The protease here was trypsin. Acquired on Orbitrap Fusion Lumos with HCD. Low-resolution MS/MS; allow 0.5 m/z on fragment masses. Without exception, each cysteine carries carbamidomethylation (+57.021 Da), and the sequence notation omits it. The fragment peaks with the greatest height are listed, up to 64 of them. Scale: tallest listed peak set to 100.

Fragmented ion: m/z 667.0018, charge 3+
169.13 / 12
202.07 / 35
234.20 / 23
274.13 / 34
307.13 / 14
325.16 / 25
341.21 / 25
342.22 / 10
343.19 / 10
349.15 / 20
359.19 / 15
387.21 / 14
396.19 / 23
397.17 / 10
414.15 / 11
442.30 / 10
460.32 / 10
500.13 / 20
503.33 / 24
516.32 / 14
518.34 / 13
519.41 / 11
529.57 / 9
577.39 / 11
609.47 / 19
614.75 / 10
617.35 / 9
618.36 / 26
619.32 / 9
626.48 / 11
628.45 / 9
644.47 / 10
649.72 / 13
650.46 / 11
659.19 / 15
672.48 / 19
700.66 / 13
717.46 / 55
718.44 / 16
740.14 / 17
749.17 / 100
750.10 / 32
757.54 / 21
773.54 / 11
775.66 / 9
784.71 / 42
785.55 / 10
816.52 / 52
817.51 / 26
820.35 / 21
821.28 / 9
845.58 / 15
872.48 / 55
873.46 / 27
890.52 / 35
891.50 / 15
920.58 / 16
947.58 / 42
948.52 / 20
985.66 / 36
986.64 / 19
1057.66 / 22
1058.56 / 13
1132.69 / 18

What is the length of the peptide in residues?
Its length is 20 residues.

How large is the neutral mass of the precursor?
First m/z − 1.00728, then × 3: 1997.984 Da.

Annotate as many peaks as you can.
234.20 (y2), 460.32 (y4), 672.48 (y6), 773.54 (y7), 920.58 (y8), 1057.66 (y9), 529.57 (y9^2), 614.75 (y11^2), 700.66 (y13^2), 749.17 (y14^2), 784.71 (y15^2), 820.35 (y16^2), 274.13 (b3), 503.33 (b6), 442.30 (y4-H2O), 169.13 (b2-H2O), 414.15 (b5-H2O), 1058.56 (y9 M+1)

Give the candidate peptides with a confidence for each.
{"EGSSAAPTAGLHFTPDLLSK": 0.90}

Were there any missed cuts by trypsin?
There are none.

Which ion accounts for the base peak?
Peak at m/z 749.17, assigned y14^2: the last 14 residues (PTAGLHFTPDLLSK), charge 2+.

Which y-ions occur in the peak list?
y2, y4, y6, y7, y8, y9, y11, y13, y14, y15 and y16.